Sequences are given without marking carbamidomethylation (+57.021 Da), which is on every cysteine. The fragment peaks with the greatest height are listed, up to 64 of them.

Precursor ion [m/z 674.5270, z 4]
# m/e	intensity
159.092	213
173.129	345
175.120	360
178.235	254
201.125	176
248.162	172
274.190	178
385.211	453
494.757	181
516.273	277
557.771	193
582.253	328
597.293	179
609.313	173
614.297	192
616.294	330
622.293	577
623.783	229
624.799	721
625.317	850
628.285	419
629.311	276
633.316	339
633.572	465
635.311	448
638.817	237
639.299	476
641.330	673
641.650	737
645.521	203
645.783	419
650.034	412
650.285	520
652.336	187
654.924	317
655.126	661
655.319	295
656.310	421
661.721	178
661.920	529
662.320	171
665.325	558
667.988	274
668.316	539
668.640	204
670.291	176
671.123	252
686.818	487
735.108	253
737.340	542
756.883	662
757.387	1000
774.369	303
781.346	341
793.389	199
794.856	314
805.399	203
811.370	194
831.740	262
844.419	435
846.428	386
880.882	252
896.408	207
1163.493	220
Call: (pyro)-QKFHDS(ph)EGDDTEETEDYRQFR
ID confidence: 90%
PTMs: cyclisation to pyroglutamate on the N-terminus and phosphorylation on S6; Calculated mass: 2694.0507 Da; Mass error: +10.4 ppm; Intensity explained: 20%; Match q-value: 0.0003; Protein match: Bcl-2-associated transcription factor 1 (Bclaf1, Q8K019); Position in protein: 390-410
Fragment matches: 175.120 y(1) | 385.211 y(5)²⁺ | 557.771 y(8)²⁺ | 622.293 y(9)²⁺ | 639.299 b(5) | 650.034 parent-H3PO4⁴⁺ | 650.285 parent-H3PO4⁴⁺ iso1 | 686.818 y(10)²⁺ | 737.340 y(11)²⁺ | 794.856 y(12)²⁺ | 880.882 y(14)²⁺

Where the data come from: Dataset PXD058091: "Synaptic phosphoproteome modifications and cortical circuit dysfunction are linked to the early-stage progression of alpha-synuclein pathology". Species: Mus musculus. Digestion was done with trypsin. The mass spectrometer used was Orbitrap Fusion Lumos, with HCD as the fragmentation method.